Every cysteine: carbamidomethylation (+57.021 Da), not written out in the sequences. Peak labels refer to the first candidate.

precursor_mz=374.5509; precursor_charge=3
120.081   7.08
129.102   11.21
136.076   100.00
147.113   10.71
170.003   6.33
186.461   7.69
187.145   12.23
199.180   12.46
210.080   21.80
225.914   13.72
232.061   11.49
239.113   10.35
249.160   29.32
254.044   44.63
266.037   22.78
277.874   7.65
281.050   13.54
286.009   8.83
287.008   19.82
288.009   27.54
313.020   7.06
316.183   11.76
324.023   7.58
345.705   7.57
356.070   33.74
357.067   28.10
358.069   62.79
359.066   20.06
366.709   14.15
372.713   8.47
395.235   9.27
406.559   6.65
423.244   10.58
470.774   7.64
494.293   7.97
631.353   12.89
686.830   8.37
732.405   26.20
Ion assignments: 147.113 [y1] | 395.235 [y3] | 494.293 [y4] | 631.353 [y5] | 316.183 [y5++] | 732.405 [y6] | 366.709 [y6++] | 423.244 [y7++] | 129.102 [y1-H2O] | 249.160 [a2] | 120.081 [imm. F] | 136.076 [imm. Y]
Match: YIITHVTFK, 99%
Mass error: +2.5 ppm
Explained intensity: 36%
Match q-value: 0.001
Observed mass: 1120.631 Da
Residues the ladder does not order: Y1-I2, T7-F8

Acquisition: The sample was digested using trypsin. Precursors were fragmented using HCD; instrument: Q Exactive HF.